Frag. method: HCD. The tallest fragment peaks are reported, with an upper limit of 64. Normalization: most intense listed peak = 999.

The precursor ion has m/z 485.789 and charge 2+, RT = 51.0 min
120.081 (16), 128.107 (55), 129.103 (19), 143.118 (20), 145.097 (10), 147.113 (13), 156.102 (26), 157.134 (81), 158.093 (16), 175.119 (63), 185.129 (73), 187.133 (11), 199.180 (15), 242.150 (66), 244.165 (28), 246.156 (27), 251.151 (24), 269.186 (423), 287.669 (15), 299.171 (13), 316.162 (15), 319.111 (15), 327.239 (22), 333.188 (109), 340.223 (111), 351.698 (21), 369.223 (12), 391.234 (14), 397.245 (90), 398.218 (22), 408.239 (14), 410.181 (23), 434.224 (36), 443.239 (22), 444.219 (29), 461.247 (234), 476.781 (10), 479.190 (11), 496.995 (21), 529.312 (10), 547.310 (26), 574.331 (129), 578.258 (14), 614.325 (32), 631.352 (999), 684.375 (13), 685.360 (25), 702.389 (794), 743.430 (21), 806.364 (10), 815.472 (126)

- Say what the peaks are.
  [(175.119, "y1+"), (246.156, "y2+"), (333.188, "y3+"), (461.247, "y4+"), (574.331, "y5+"), (287.669, "y5++"), (631.352, "y6+"), (702.389, "y7+"), (351.698, "y7++"), (815.472, "y8+"), (408.239, "y8++"), (156.102, "b1+"), (269.186, "b2+"), (340.223, "b3+"), (397.245, "b4+"), (158.093, "y1-NH3+"), (316.162, "y3-NH3+"), (443.239, "y4-H2O+"), (444.219, "y4-NH3+"), (614.325, "y6-NH3+"), (684.375, "y7-H2O+"), (685.360, "y7-NH3+"), (128.107, "a1+"), (476.781, "parent-H2O++"), (157.134, "internal LA-CO"), (185.129, "internal LA"), (242.150, "internal LQ"), (299.171, "internal GLQ")]

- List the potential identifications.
  (+42.01)-LLAGLQSAR (confidence 0.99)

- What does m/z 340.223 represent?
  Ion: b3+. m/z: 340.223. Corresponds to the first 3 residues (LLA), charge 1+.

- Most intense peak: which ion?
  Ion y6+ is the peak at m/z 631.352: the last 6 residues (GLQSAR), charge 1+.

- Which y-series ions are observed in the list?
  y1, y2, y3, y4, y5, y6, y7 and y8.

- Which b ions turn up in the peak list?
  b1, b2, b3 and b4.